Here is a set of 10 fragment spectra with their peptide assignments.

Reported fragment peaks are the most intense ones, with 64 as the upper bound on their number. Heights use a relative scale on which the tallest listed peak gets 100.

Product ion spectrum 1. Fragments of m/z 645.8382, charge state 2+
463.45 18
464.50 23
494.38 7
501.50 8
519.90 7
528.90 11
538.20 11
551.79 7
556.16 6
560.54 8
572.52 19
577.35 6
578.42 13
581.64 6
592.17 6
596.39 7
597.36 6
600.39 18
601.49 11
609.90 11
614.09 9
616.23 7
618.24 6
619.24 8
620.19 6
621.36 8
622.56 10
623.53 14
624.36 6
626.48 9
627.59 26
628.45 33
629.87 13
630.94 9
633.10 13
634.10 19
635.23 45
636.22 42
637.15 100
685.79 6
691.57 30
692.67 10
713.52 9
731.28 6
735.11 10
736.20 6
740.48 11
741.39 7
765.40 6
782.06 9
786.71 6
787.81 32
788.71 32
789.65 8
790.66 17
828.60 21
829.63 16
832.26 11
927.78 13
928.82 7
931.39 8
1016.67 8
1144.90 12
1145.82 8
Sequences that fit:
1. FSEHVLDSTKK: 99%
Measured neutral mass: 1289.662 Da
Ion assignments: y4 463.45, y8++ 464.50, b4 501.50, y9++ 528.90, y5-H2O 560.54, y5 578.42, b5 600.39, prec-H2O++ 637.15, y6 691.57, y6 isotope 692.67, b6 713.52, y7 790.66, b7 828.60, y8 927.78, y8 isotope 928.82, b9 1016.67

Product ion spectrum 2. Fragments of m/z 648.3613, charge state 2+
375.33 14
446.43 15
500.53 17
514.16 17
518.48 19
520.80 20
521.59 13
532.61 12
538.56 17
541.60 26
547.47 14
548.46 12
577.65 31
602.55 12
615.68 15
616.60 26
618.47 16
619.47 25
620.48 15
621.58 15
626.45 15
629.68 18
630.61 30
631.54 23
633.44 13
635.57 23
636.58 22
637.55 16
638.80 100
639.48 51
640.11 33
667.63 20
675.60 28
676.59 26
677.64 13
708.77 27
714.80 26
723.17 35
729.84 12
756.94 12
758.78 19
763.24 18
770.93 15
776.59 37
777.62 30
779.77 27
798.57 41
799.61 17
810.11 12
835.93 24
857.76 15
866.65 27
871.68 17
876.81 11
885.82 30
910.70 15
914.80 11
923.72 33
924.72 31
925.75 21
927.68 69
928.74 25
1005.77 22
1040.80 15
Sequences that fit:
1. AALIEMELLHR: 99%
Measured neutral mass: 1294.708 Da
Ion assignments: y9++ 577.65, prec-H2O++ 639.48, y6 798.57, y6 isotope 799.61, y7 927.68, y7 isotope 928.74

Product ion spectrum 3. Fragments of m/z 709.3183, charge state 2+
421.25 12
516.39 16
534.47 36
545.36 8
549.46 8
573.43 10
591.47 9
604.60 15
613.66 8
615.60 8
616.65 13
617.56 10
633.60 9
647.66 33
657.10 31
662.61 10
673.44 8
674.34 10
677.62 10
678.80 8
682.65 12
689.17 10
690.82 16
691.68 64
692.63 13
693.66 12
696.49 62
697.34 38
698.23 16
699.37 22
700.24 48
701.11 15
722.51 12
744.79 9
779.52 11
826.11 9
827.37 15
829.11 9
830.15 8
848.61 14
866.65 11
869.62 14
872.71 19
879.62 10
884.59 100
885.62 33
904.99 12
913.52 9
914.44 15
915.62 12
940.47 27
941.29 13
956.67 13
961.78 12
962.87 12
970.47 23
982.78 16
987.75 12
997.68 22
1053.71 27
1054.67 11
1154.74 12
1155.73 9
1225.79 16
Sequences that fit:
1. SFDAIGMM[+15.9949]LATASS: 95%
Measured neutral mass: 1416.622 Da
Ion assignments: b4 421.25, b5-H2O 516.39, b5 534.47, y6 549.46, b6-H2O 573.43, b6 591.47, y7 696.49, prec-H2O++ 700.24, b7 722.51, b8 869.62, y9 884.59, y9 isotope 885.62, y10 997.68, b10 1053.71, b10 isotope 1054.67, b11 1154.74, b11 isotope 1155.73, b12 1225.79

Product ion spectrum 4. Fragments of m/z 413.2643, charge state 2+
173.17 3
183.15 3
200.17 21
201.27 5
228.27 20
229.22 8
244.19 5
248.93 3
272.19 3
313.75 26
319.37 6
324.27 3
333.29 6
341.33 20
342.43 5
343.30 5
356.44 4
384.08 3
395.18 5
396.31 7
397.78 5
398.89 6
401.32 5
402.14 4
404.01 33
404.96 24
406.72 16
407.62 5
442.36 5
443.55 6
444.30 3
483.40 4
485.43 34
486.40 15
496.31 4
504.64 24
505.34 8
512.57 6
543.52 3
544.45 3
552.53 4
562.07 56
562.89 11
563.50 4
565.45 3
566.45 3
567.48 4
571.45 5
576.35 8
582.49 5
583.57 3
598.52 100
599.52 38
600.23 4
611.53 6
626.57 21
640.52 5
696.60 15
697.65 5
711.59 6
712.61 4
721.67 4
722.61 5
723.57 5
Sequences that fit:
1. NLIAAVPK: 95%
Measured neutral mass: 824.514 Da
Ion assignments: a2 200.17, b2 228.27, y2 244.19, b3-NH3 324.27, b3 341.33, y3 343.30, prec-H2O++ 404.01, b5 483.40, y5 485.43, y5 isotope 486.40, b6-NH3 565.45, b6 582.49, y6 598.52, y6 isotope 599.52, y7 711.59

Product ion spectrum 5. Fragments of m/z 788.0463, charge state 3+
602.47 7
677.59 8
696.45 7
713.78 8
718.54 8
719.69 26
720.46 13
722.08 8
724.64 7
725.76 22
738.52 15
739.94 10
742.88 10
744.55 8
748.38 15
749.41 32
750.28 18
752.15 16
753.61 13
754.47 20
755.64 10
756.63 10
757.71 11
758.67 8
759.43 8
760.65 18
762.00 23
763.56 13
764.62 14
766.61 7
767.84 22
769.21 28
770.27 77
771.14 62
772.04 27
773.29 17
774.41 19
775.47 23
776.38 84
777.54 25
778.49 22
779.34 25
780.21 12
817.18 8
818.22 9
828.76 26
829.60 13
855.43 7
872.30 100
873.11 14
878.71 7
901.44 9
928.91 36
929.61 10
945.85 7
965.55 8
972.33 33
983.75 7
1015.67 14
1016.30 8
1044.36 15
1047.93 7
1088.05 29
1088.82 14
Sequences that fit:
1. TSSGSSLSSAGSSGALLDQTQQHR: 90%
Measured neutral mass: 2361.117 Da
Ion assignments: y12++ or y20+++ 677.59, y21+++ 696.45, y14++ 749.41, y17++ 872.30, y18++ 928.91, y19++ 972.33, y20++ 1015.67

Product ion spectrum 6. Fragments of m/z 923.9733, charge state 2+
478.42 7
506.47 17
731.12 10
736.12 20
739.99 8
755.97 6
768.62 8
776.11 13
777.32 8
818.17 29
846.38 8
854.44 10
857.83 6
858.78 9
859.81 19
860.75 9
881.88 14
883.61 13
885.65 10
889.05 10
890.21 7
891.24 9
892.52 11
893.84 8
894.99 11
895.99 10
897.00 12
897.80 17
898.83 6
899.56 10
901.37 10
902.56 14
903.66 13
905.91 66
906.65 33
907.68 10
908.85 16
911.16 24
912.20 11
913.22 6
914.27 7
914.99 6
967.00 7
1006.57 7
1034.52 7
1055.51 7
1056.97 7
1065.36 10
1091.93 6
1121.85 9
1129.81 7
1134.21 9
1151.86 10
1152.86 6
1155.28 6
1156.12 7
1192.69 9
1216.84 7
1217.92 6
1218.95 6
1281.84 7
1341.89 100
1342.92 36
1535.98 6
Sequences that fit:
1. VLVGHPDYEVTAGSAGFK: 90%
Measured neutral mass: 1845.932 Da
Ion assignments: a5 478.42, b5 506.47, y15++ or b16-H2O++ 768.62, y16++ 818.17, b8 881.88, b10-H2O 1091.93, y11 1129.81, b11-H2O 1192.69, b12 1281.84, y13 1341.89, y13 isotope 1342.92

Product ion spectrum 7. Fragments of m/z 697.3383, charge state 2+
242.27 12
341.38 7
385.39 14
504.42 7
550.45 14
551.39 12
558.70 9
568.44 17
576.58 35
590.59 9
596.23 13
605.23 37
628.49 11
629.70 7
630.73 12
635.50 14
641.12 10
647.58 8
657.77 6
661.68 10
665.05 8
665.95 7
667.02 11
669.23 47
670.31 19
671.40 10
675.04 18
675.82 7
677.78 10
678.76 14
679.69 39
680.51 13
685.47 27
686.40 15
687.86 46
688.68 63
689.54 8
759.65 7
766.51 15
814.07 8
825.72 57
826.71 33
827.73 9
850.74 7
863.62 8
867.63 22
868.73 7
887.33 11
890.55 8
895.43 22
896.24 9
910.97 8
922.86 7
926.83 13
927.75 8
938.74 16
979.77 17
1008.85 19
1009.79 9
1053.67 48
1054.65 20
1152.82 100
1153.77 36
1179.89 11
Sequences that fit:
1. LQVDATMMDELK: 99%
Measured neutral mass: 1392.662 Da
Ion assignments: b2 242.27, b3 341.38, y4 504.42, b6 628.49, y5 635.50, y11++ 641.12, prec-H2O++ 688.68, b7 759.65, y6 766.51, y7 867.63, y7 isotope 868.73, b8 890.55, y8 938.74, y9 1053.67, y9 isotope 1054.65, y10 1152.82, y10 isotope 1153.77

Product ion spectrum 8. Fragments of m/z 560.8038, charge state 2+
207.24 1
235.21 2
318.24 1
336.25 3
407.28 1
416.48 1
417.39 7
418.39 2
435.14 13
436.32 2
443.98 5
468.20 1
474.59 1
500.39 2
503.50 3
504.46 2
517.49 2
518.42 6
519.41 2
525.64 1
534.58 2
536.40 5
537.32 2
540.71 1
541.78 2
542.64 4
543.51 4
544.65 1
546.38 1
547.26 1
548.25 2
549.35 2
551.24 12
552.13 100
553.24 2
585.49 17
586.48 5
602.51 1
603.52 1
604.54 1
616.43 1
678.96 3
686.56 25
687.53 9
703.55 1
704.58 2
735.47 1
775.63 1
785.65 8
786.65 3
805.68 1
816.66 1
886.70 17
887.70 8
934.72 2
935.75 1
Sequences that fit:
1. YATVTPALER: 99%
Measured neutral mass: 1119.593 Da
Ion assignments: b2 235.21, b3 336.25, y8++ 443.98, b5-H2O 518.42, b5-H2O isotope 519.41, b5 536.40, b5 isotope 537.32, prec-H2O++ 552.13, y5 585.49, y5 isotope 586.48, y6 686.56, y6 isotope 687.53, y7 785.65, y7 isotope 786.65, y8 886.70, y8 isotope 887.70

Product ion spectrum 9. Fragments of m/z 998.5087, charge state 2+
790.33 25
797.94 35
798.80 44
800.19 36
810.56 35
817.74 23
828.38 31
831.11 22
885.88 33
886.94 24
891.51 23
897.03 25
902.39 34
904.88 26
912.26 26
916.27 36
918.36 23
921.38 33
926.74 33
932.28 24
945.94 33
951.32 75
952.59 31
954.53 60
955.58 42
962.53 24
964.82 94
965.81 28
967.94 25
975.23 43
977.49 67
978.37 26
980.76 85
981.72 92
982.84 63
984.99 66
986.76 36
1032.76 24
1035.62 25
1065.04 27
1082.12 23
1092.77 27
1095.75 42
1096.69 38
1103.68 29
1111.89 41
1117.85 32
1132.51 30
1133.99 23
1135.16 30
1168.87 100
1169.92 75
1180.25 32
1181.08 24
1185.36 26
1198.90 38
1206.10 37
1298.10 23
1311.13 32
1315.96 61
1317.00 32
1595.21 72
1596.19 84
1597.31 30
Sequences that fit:
1. LAMFSMFGFFTQAIVTGK: 90%
Measured neutral mass: 1995.003 Da
Ion assignments: b7-H2O 810.56, y8 817.74, y9 964.82, y9 isotope 965.81, b9 1032.76, y10 1111.89, y11 1168.87, y11 isotope 1169.92, y12 1315.96, y12 isotope 1317.00

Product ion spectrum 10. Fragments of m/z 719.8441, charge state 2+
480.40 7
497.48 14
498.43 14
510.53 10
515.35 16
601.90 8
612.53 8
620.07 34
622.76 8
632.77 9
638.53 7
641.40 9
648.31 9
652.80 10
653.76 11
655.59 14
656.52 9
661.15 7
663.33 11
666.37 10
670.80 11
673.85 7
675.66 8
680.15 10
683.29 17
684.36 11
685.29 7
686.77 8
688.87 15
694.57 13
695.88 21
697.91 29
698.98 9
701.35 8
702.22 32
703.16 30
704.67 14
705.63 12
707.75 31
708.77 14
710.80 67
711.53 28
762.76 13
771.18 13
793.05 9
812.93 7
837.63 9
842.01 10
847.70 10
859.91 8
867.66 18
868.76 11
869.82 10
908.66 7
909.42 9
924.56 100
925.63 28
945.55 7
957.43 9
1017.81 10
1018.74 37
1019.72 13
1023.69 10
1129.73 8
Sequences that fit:
1. TVTNVGGDGQAEYK: 99%
Measured neutral mass: 1437.674 Da
Ion assignments: b5-H2O 497.48, b5-NH3 498.43, y4 510.53, b5 515.35, b7-NH3 612.53, y12++ 620.07, y5 638.53, prec-H2O++ 710.80, y8 867.66, y8 isotope 868.76, y9 924.56, y9 isotope 925.63, y10 1023.69, b12 1129.73

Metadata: Sample organism: Selaginella moellendorffii. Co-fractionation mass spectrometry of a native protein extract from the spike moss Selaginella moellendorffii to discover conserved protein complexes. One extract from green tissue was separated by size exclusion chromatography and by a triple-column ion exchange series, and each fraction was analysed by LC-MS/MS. Enzymatic digestion was performed using trypsin. The spectra were recorded on Orbitrap Fusion Lumos. The fragment scans are low resolution (about ±0.5 m/z).